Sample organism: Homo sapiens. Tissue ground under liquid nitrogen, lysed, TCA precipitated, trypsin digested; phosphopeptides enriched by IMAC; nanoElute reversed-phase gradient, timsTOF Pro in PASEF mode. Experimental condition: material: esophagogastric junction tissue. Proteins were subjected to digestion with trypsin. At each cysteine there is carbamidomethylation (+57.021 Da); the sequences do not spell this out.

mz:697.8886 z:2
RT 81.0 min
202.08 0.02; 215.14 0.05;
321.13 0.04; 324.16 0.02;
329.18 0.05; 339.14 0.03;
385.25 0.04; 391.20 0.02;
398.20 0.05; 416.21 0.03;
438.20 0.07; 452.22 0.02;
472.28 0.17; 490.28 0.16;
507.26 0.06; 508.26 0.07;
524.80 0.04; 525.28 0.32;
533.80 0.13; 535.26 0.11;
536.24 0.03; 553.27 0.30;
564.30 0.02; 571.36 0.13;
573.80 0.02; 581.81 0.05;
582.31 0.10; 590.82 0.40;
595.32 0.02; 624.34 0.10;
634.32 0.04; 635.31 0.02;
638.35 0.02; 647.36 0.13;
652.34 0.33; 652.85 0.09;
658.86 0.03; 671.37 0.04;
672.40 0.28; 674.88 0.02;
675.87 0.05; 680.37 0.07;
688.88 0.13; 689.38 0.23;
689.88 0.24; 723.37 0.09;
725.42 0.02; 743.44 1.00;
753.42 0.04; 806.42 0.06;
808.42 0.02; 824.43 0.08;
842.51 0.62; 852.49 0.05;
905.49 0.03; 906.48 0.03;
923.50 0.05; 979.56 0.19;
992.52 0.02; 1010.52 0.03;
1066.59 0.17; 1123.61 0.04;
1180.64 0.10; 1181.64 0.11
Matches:
1. LTNHSSGLLSPLR (prob. 0.35)
2. LTHNSSGLLSPLR (prob. 0.15)
The order of two neighbouring residues is in doubt.
Neutral mass: 1393.763 Da
Annotation for the leading candidate:
202.08 0.02 <none>; 215.14 0.05 <b2>;
321.13 0.04 <internal NHS-H2O>; 324.16 0.02 <none>;
329.18 0.05 <b3>; 339.14 0.03 <internal NHS>;
385.25 0.04 <y3>; 391.20 0.02 <none>;
398.20 0.05 <none>; 416.21 0.03 <none>;
438.20 0.07 <none>; 452.22 0.02 <none>;
472.28 0.17 <y4>; 490.28 0.16 <none>;
507.26 0.06 <none>; 508.26 0.07 <none>;
524.80 0.04 <y10-H2O 2+>; 525.28 0.32 <a5>;
533.80 0.13 <y10 2+>; 535.26 0.11 <b5-H2O>;
536.24 0.03 <b5-NH3>; 553.27 0.30 <b5>;
564.30 0.02 <none>; 571.36 0.13 <none>;
573.80 0.02 <none>; 581.81 0.05 <y11-H2O 2+>;
582.31 0.10 <y11-NH3 2+>; 590.82 0.40 <y11 2+>;
595.32 0.02 <none>; 624.34 0.10 <none>;
634.32 0.04 <none>; 635.31 0.02 <none>;
638.35 0.02 <none>; 647.36 0.13 <none>;
652.34 0.33 <none>; 652.85 0.09 <none>;
658.86 0.03 <none>; 671.37 0.04 <none>;
672.40 0.28 <none>; 674.88 0.02 <none>;
675.87 0.05 <none>; 680.37 0.07 <none>;
688.88 0.13 <precursor-H2O 2+>; 689.38 0.23 <precursor-NH3 2+>;
689.88 0.24 <precursor-NH3 2+ isotope>; 723.37 0.09 <none>;
725.42 0.02 <none>; 743.44 1.00 <none>;
753.42 0.04 <none>; 806.42 0.06 <none>;
808.42 0.02 <none>; 824.43 0.08 <none>;
842.51 0.62 <y8>; 852.49 0.05 <none>;
905.49 0.03 <b9-H2O>; 906.48 0.03 <none>;
923.50 0.05 <b9>; 979.56 0.19 <none>;
992.52 0.02 <b10-H2O>; 1010.52 0.03 <b10>;
1066.59 0.17 <y10>; 1123.61 0.04 <none>;
1180.64 0.10 <y11>; 1181.64 0.11 <y11 isotope>